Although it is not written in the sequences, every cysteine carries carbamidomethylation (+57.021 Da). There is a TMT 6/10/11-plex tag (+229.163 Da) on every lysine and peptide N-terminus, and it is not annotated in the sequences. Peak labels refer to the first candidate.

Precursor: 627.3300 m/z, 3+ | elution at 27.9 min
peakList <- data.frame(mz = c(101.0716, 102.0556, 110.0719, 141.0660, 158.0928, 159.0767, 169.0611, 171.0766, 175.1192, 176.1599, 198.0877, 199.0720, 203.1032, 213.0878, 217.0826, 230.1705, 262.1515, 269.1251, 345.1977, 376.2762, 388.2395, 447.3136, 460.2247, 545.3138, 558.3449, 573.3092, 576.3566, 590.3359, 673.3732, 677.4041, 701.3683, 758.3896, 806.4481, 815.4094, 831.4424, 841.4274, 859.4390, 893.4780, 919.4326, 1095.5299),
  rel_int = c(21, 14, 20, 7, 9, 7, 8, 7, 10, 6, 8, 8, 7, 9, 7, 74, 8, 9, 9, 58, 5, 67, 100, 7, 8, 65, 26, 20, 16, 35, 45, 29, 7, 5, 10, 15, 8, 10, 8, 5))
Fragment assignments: y1 +K = 376.28, y2 +A = 447.31, y3 +E = 576.36, y4 +T = 677.40, y5 +E = 806.45, y6 +S = 893.48, b1 +D = 345.20, b2 +D = 460.22, b3 +L = 573.31, b4 +Q = 701.37, b5 +G = 758.39, b6 +T = 859.44, y3-H2O = 558.34, b6-H2O = 841.43, a3 = 545.31, a4 = 673.37, a6 = 831.44, internal GT-H2O = 141.07, internal GT = 159.08, internal SE-H2O = 199.07, internal SE = 217.08, imm Q = 101.07, imm E = 102.06, cleaved tag = 230.17
Best match: DDLQGTQSETEAK (99%)
PTMs: only the fixed ones | Explained intensity: 82% | Bond coverage: 12 of 12 | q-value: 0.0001 | Protein match: Sarcolemmal membrane-associated protein (Slmap, Q3URD3) | Protein positions: 501-513 | Observed mass: 1878.968 Da

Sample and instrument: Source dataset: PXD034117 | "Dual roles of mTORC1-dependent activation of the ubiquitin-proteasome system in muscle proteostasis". The sample comes from Mus musculus. Sample details: material: skeletal muscle. The digest was prepared with trypsin. Spectrometer: Q Exactive HF.